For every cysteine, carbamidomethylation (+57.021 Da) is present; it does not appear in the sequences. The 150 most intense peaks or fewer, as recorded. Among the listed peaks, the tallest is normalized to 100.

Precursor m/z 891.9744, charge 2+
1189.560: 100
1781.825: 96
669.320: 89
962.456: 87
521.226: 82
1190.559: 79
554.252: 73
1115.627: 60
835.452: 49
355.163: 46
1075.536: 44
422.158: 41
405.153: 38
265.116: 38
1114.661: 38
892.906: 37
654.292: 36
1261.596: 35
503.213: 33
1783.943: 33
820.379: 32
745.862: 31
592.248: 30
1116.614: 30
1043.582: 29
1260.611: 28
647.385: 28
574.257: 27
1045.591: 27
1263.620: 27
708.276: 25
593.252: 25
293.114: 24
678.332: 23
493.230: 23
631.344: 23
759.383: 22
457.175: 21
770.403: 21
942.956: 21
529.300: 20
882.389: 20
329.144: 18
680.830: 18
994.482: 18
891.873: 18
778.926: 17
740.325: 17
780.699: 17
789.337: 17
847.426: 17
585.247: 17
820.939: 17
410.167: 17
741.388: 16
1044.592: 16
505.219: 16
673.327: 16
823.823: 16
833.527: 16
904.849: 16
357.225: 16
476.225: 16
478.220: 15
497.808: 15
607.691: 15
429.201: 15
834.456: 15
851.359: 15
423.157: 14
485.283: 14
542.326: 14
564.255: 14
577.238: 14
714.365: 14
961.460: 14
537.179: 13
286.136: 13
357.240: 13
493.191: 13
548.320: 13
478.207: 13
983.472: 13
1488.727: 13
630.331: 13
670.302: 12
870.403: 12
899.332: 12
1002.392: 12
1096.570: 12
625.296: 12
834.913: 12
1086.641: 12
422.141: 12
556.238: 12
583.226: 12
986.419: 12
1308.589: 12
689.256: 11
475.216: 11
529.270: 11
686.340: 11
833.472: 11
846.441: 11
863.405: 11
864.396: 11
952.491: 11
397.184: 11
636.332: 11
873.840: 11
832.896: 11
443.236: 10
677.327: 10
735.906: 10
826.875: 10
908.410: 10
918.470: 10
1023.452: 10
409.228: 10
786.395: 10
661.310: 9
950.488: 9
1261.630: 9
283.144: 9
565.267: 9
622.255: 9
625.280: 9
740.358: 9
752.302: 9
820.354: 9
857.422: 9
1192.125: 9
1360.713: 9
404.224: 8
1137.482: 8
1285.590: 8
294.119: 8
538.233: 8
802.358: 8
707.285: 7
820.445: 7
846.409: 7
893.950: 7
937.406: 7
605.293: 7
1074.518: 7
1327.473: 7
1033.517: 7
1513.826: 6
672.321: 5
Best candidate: LTIYRGEPIAPQEAQP
Estimated confidence: strong, 90%
Not ruled out: n/a
Mass error: +1.7 ppm | Precursor neutral mass: 1781.934 Da | Order not shown by the fragments: L1-R5, G6-E7, P8-I9, P11-A14
Fragment annotation: 669.320 [y6] | 740.358 [y7] | 950.488 [y9] | 647.385 [b5] | 1043.582 [b9] | 770.403 [b14^2+] | 834.456 [b15^2+] | 554.252 [y5-H2O] | 1044.592 [b9 M+1]
Likely co-fragmented peptide: EYEVADIDSETGDPIK (2+), giving 293.114 [b2] | 422.158 [b3] | 521.226 [b4] | 529.300 [y5] | 707.285 [b6] | 759.383 [y7] | 1189.560 [y11]

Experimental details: Source species: Caulobacter vibrioides NA1000. Sample details: strain: NA1000; medium: PYE. The protein sample was treated with trypsin for digestion. What were the spectra measured on? timsTOF Pro.